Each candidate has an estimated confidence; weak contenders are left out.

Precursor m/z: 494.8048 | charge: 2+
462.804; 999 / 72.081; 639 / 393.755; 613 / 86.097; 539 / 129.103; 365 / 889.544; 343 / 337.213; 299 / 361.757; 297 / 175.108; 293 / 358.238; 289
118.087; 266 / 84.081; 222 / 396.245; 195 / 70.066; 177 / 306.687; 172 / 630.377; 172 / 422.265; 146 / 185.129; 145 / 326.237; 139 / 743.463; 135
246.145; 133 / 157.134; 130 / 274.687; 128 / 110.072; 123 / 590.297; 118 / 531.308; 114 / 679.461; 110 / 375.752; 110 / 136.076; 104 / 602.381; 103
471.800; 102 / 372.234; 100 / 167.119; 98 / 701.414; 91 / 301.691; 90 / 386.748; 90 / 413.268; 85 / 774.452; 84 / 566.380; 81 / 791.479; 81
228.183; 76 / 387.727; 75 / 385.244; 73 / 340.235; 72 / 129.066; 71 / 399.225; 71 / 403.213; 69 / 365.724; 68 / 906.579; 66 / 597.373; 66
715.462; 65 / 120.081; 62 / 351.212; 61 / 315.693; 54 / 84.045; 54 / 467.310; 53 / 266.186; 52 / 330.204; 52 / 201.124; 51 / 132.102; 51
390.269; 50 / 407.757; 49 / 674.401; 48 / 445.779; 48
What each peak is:
ion	m/z
imm V	72.081
imm K-NH3	84.081
imm L/I	86.097
y1	118.087
y2	175.108
a2	228.183
y3	246.145
b5-H2O++	306.687
b5++	315.693
b6++	372.234
b3	403.213
b7++	407.757
prec-CH4SO++	462.804
b4-CH4SO	467.310
b4	531.308
b5-CH4SO	566.380
a5	602.381
b5	630.377
b6-CH4SO	679.461
a6	715.462
b6	743.463
Rank 1: RVM[Oxidation]KVLAGV - 0.99
Mods: oxidation on M3
Error: +5.2 ppm
Intensity explained: 45%
Cleavages seen: 6 of 8
Residues whose order the peaks leave open: R1-M3

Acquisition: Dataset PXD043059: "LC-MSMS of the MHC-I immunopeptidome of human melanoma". Source species: Homo sapiens. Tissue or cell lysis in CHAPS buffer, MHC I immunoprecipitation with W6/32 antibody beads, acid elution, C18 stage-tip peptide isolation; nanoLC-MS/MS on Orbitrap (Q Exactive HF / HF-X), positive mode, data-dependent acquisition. The sample: extract: MHC class I immunoprecipitated peptides. No protease was added before measurement.